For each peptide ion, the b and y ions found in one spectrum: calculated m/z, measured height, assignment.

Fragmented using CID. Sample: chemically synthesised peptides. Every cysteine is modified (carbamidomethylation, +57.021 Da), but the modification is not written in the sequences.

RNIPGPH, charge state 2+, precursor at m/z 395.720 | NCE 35
384.235:1.00 "b3"
538.310:0.93 "b5"
407.204:0.72 "y4"
317.669:0.30 "y6 2+"
635.362:0.25 "b6"
253.130:0.22 "y2"
156.077:0.21 "y1"
310.151:0.10 "y3"
481.288:0.08 "b4"
271.151:0.07 "b2"
269.658:0.04 "b5 2+"
241.148:0.03 "b4 2+"
520.288:0.03 "y5"
634.331:0.01 "y6"

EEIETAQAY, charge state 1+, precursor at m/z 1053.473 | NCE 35
872.400:1.00 "b8"
801.362:0.41 "b7"
673.304:0.29 "b6"
553.262:0.08 "y5"
602.267:0.07 "b5"
682.304:0.07 "y6"
501.219:0.06 "b4"
372.177:0.05 "b3"
795.388:0.05 "y7"
381.177:0.03 "y3"
452.214:0.01 "y4"

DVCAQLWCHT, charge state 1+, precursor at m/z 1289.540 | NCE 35
1170.482:1.00 "b9"
1174.513:0.50 "y9"
873.392:0.48 "b7"
1033.423:0.48 "b8"
687.313:0.35 "b6"
603.234:0.34 "y4"
1075.445:0.27 "y8"
716.318:0.26 "y5"
915.414:0.15 "y7"
417.155:0.10 "y3"
574.229:0.06 "b5"
844.377:0.06 "y6"
446.170:0.04 "b4"
375.133:0.02 "b3"

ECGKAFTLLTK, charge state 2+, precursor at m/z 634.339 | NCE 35
793.482:1.00 "y7"
569.818:0.70 "y10 2+"
722.445:0.53 "y6"
978.598:0.39 "y9"
1020.518:0.39 "b9"
248.160:0.35 "y2"
575.376:0.32 "y5"
489.803:0.23 "y9 2+"
794.350:0.21 "b7"
361.245:0.18 "y3"
474.329:0.12 "y4"
693.302:0.12 "b6"
1121.566:0.12 "b10"
290.081:0.11 "b2"
546.234:0.11 "b5"
561.287:0.11 "b10 2+"
921.577:0.09 "y8"
510.763:0.07 "b9 2+"
907.434:0.07 "b8"
347.102:0.04 "b3"
361.726:0.04 "y6 2+"
461.292:0.04 "y8 2+"
475.197:0.04 "b4"
273.621:0.02 "b5 2+"
288.192:0.02 "y5 2+"

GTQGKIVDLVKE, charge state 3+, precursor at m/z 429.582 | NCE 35
564.835:1.00 "y10 2+"
500.806:0.70 "y9 2+"
603.335:0.67 "y5"
342.706:0.44 "b7 2+"
375.224:0.30 "y3"
400.219:0.26 "b8 2+"
351.705:0.24 "y6 2+"
585.336:0.23 "b6"
488.308:0.22 "y4"
302.171:0.18 "y5 2+"
570.343:0.17 "b11 2+"
456.761:0.15 "b9 2+"
159.076:0.12 "b2"
684.404:0.10 "b7"
506.295:0.09 "b10 2+"
244.658:0.07 "y4 2+"
276.155:0.07 "y2"
408.247:0.07 "y7 2+"
472.251:0.07 "b5"
148.060:0.05 "y1"
293.171:0.05 "b6 2+"
287.135:0.04 "b3"
344.156:0.04 "b4"
702.403:0.04 "y6"
1011.583:0.04 "b10"
615.359:0.03 "y11 2+"
799.431:0.03 "b8"

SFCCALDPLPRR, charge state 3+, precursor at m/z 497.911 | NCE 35
629.313:1.00 "y10 2+"
319.708:0.41 "y5 2+"
549.298:0.27 "y9 2+"
469.283:0.13 "y8 2+"
235.108:0.08 "b2"
854.317:0.06 "b7"
377.222:0.05 "y6 2+"
395.138:0.04 "b3"
433.764:0.04 "y7 2+"
638.410:0.04 "y5"
428.273:0.02 "y3"
626.206:0.02 "b5"
739.290:0.02 "b6"

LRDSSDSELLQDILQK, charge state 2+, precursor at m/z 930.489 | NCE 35
1359.639:1.00 "b12"
674.310:0.90 "b6"
1186.668:0.70 "y10"
1116.553:0.54 "b10"
1585.807:0.53 "b14"
1472.723:0.46 "b13"
1003.469:0.44 "b9"
1244.612:0.39 "b11"
890.385:0.38 "b8"
501.340:0.36 "y4"
680.323:0.30 "b12 2+"
857.509:0.30 "y7"
744.425:0.19 "y6"
1713.865:0.18 "b15"
616.366:0.17 "y5"
970.593:0.16 "y8"
388.255:0.15 "y3"
502.238:0.12 "b9 2+"
1475.759:0.11 "y13"
736.865:0.09 "b13 2+"
1590.786:0.08 "y14"
385.219:0.07 "b3"
873.947:0.07 "y15 2+"
1099.636:0.07 "y9"
761.342:0.06 "b7"
559.283:0.05 "b5"
558.780:0.04 "b10 2+"
1301.695:0.04 "y11"
275.171:0.03 "y2"
622.810:0.03 "b11 2+"
793.407:0.03 "b14 2+"
795.896:0.03 "y14 2+"
472.251:0.02 "b4"
550.322:0.02 "y9 2+"
694.867:0.02 "y12 2+"
738.383:0.02 "y13 2+"
1388.727:0.02 "y12"
270.192:0.01 "b2"
445.696:0.01 "b8 2+"
485.800:0.01 "y8 2+"
593.838:0.01 "y10 2+"

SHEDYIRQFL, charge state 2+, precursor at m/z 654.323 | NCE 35
588.775:1.00 "b9 2+"
1083.547:0.79 "y8"
515.241:0.46 "b8 2+"
954.504:0.42 "y7"
563.330:0.38 "y4"
225.098:0.37 "b2"
839.477:0.28 "y6"
610.807:0.26 "y9 2+"
745.315:0.22 "b6"
676.414:0.20 "y5"
354.141:0.18 "b3"
469.168:0.16 "b4"
632.231:0.16 "b5"
901.416:0.12 "b7"
1029.475:0.08 "b8"
451.212:0.05 "b7 2+"
279.170:0.03 "y2"
407.229:0.01 "y3"

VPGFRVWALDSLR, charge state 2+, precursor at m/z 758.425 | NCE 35
1141.615:1.00 "b10"
375.235:0.62 "y3"
860.462:0.20 "y7"
959.531:0.20 "y8"
614.827:0.14 "b11 2+"
660.365:0.12 "y11 2+"
1341.731:0.12 "b12"
708.891:0.11 "y12 2+"
1026.588:0.10 "b9"
674.383:0.09 "y6"
557.319:0.08 "b5"
1228.647:0.06 "b11"
842.467:0.05 "b7"
913.504:0.05 "b8"
490.262:0.04 "y4"
603.346:0.04 "y5"
558.320:0.03 "y9 2+"
656.388:0.03 "b6"
288.203:0.02 "y2"
457.256:0.02 "b8 2+"
513.798:0.02 "b9 2+"
571.311:0.02 "b10 2+"
631.854:0.02 "y10 2+"
671.369:0.02 "b12 2+"
401.218:0.01 "b4"